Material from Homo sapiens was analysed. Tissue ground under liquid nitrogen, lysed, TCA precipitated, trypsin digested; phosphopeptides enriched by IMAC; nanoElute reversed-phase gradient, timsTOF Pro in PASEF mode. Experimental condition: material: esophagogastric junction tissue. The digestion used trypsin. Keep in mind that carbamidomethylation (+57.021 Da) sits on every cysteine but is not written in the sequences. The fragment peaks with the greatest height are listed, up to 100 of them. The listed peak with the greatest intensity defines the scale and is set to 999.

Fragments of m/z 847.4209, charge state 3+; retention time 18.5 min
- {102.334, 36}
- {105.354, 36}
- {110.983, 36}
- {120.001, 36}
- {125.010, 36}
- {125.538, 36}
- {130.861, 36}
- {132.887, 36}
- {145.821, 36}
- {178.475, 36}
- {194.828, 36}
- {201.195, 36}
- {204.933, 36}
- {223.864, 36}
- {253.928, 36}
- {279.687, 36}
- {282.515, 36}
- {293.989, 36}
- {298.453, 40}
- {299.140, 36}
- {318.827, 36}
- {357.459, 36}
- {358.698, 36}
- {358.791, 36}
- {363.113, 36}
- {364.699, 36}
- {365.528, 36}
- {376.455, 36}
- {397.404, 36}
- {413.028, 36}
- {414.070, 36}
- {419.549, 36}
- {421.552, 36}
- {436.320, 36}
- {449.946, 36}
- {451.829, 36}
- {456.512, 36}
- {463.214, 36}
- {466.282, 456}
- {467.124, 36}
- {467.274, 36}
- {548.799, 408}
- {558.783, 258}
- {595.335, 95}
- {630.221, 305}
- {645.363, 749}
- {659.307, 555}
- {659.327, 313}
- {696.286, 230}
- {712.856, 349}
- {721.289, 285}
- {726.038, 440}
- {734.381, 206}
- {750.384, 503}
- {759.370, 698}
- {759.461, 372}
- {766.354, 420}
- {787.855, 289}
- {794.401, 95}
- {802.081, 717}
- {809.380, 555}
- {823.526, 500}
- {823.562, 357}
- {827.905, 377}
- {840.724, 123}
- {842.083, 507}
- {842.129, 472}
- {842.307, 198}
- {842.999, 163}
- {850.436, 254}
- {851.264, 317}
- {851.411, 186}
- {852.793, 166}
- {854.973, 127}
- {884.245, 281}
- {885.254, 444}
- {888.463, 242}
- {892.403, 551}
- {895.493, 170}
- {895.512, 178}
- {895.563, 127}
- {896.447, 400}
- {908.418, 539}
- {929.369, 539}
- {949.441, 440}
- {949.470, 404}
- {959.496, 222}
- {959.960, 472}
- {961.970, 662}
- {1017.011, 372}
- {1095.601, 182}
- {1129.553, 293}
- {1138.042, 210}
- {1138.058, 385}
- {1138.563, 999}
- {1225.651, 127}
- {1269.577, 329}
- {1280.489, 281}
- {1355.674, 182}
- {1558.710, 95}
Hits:
  HKENLQHTQAEEEAHLLTQQR, 90%
Modified residues: none
Molecular formula: C106H170N36O37
Precursor error: -4.7 ppm
Bond coverage: 8 of 20
Neutral mass: 2539.241 Da
Residues whose order the peaks leave open: H1-K2, E3-L5, H7-Q9, A10-E12, H15-L16, L17-R21
Assignments: 558.783 -> b9^2, 645.363 -> y5, 712.856 -> y12^2, 750.384 -> b6, 787.855 -> b13^2, 895.512 -> y7, 959.960 -> y16^2, 1095.601 -> y9, 1129.553 -> y19-17^2, 1138.058 -> y19^2, 1138.563 -> y19^2 13C